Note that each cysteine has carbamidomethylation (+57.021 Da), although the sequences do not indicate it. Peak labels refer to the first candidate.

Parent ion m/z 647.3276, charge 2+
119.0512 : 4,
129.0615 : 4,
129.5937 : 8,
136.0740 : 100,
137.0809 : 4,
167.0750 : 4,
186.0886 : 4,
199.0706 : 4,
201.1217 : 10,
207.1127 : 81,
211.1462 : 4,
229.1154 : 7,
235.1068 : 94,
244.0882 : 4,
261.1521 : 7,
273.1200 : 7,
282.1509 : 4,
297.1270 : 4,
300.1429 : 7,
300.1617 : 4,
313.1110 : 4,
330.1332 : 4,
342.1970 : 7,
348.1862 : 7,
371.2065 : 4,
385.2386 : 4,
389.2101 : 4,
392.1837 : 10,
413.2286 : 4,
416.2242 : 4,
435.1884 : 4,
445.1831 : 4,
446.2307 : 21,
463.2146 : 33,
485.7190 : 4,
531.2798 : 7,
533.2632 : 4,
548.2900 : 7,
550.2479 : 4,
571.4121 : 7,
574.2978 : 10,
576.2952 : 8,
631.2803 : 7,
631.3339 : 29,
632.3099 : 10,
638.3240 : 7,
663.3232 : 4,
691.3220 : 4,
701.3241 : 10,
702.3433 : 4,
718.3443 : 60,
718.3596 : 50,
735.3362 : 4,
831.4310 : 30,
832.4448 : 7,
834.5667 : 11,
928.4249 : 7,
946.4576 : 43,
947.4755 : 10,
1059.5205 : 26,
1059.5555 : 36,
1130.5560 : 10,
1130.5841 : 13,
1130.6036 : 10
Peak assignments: 136.0740 imm Y | 235.1068 b2 | 207.1127 a2 | 718.3443 y7 | 946.4576 y9 | 1059.5555 y10 | 463.2146 b4 | 831.4310 y8 | 631.3339 y6 | 446.2307 y4 | 1130.5841 y11 | 201.1217 internal-LS | 574.2978 y5 | 701.3241 y7-NH3 | 947.4755 y9 M+1 | 1130.5560 b11-NH3 | 576.2952 b5 | 229.1154 internal-LD | 261.1521 y2 | 273.1200 internal-SGQ | 342.1970 internal-LDL | 348.1862 b3 | 638.3240 precursor-H2O 2+ | 832.4448 y8 M+1 | 928.4249 y9-H2O | 186.0886 internal-GQ | 371.2065 y3-H2O | 389.2101 y3 | 416.2242 y8 2+ | 663.3232 b6 | 702.3433 b7-H2O
Matches:
* YALDLSGQGQNK	0.99
Molecular formula: C55H88N16O20; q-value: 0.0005; Species: Vitis vinifera; Measured neutral mass: 1292.641 Da; Residues whose order the peaks leave open: N11-K12

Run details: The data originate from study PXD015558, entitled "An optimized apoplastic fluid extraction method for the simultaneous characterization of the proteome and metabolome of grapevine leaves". Sample species: Vitis vinifera. Conditions of this sample: material: leaf apoplastic fluid; extract: apoplastic proteins, methanol/ammonium acetate precipitated, in-gel trypsin digest. Proteins were digested with trypsin. Tandem mass spectra were obtained on TripleTOF 6600.